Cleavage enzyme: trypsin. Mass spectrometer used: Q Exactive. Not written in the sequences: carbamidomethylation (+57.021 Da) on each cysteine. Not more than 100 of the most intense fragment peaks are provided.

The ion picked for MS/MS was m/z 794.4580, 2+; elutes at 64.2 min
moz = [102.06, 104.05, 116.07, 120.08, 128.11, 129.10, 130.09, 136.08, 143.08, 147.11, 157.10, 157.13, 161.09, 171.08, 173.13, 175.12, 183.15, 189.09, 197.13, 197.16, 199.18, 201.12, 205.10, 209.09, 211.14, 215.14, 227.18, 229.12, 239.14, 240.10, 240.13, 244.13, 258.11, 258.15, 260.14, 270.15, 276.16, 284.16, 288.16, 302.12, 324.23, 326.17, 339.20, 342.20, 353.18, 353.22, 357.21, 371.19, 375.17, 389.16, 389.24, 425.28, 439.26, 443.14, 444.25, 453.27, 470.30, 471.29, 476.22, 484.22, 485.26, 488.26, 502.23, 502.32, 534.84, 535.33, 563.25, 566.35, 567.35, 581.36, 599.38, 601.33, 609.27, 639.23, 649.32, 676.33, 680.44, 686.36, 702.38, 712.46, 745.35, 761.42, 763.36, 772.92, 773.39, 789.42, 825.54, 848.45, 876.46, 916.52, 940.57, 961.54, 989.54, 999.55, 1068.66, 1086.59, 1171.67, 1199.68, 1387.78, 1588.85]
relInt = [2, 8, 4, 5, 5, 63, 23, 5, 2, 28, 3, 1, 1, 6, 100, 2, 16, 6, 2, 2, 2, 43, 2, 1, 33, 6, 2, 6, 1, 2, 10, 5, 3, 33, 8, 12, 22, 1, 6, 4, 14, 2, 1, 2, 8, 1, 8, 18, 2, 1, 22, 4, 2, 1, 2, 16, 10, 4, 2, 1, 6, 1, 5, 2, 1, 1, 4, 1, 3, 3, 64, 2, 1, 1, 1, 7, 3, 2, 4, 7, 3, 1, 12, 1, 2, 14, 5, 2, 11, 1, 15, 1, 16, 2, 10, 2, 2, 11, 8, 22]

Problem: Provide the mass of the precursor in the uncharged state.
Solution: Multiplying (m/z − 1.00728) by 2 gives a neutral mass of 1586.901 Da.

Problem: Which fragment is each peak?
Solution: 147.11 = y(1) +K; 276.16 = y(2) +E; 389.24 = y(3) +L; 502.32 = y(4) +L; 599.38 = y(5) +P; 712.46 = y(6) +L; 825.54 = y(7) +L; 940.57 = y(8) +D; 1068.66 = y(9) +K; 534.84 = y(9) 2+; 1387.78 = y(12) +STM; 201.12 = b(2) +SI; 288.16 = b(3) +S; 763.36 = b(7); 876.46 = b(8) +L; 989.54 = b(9) +L; 1086.59 = b(10) +P; 1199.68 = b(11) +L; 129.10 = y(1)-H2O; 130.09 = y(1)-NH3; 258.15 = y(2)-H2O; 581.36 = y(5)-H2O; 270.15 = b(3)-H2O; 371.19 = b(4)-H2O; 502.23 = b(5)-H2O; 745.35 = b(7)-H2O; 173.13 = a(2); 848.45 = a(8); 961.54 = a(9); 1171.67 = a(11); 161.09 = internal ST-CO; 171.08 = internal ST-H2O; 183.15 = internal LP-CO; 189.09 = internal ST; 199.18 = internal LL-CO; 211.14 = internal LP; 227.18 = internal LL; 229.12 = internal DL; 244.13 = internal KD; 260.14 = internal MK; 324.23 = internal LLP; 342.20 = internal DLL; 357.21 = internal KDL; 375.17 = internal MKD; 439.26 = internal DLLP; 453.27 = internal PLLE; 470.30 = internal KDLL; 476.22 = internal TMKD; 488.26 = internal MKDL; 102.06 = imm E; 104.05 = imm M

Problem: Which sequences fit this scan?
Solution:
1. SISTMKDLLPLLEK | 99%

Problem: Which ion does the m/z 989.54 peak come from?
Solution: That's b(9) at m/z 989.54, in other words the first 9 residues (SISTMKDLL), charge 1+.

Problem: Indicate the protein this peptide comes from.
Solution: Chaperonin GroEL (groL, A0A0B7GQ81, Treponema phagedenis), residues 225 to 238.

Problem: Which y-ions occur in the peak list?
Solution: y1, y2, y3, y4, y5, y6, y7, y8, y9 and y12.

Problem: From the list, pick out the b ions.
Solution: b2, b3, b7, b8, b9, b10 and b11.